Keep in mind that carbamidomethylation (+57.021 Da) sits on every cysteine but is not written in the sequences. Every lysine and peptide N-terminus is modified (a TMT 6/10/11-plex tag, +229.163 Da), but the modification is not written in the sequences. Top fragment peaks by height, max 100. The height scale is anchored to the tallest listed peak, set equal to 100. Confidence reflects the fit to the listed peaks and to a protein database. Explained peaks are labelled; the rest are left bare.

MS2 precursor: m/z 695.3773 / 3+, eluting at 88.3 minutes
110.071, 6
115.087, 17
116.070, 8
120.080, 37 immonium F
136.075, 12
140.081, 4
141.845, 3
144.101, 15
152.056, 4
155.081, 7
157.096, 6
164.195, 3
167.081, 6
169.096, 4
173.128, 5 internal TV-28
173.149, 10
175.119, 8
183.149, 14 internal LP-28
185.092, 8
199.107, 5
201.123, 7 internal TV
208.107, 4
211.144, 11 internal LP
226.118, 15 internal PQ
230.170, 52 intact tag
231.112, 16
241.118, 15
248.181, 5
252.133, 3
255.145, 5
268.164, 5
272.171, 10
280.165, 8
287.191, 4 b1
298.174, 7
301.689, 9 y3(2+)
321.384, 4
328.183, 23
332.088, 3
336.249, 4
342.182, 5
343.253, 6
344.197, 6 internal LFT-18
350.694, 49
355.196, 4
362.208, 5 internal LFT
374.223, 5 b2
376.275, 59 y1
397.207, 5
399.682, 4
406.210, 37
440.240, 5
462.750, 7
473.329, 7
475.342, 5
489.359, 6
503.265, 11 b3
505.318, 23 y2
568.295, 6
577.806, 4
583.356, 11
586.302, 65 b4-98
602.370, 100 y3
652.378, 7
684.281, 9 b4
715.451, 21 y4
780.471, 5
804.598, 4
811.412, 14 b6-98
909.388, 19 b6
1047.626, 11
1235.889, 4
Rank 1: GSET[+79.9663]PQLFTVLPEK (confidence 0.99)
PTMs: phosphorylation on T4
Chemical formula: C86[13C]8H153N18[15N]2O30P
Monoisotopic mass: 2083.1008 Da
Precursor error: +4.4 ppm
Matched intensity: 53%
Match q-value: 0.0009
Source protein: Splicing factor 3B subunit 2 (SF3B2, Q13435)
Observed mass: 2083.110 Da

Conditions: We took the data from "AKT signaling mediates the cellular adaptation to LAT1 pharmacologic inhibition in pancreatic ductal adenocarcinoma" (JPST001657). Organism: Homo sapiens. The peptides come from proteins digested with trypsin. Spectrometer: Q Exactive.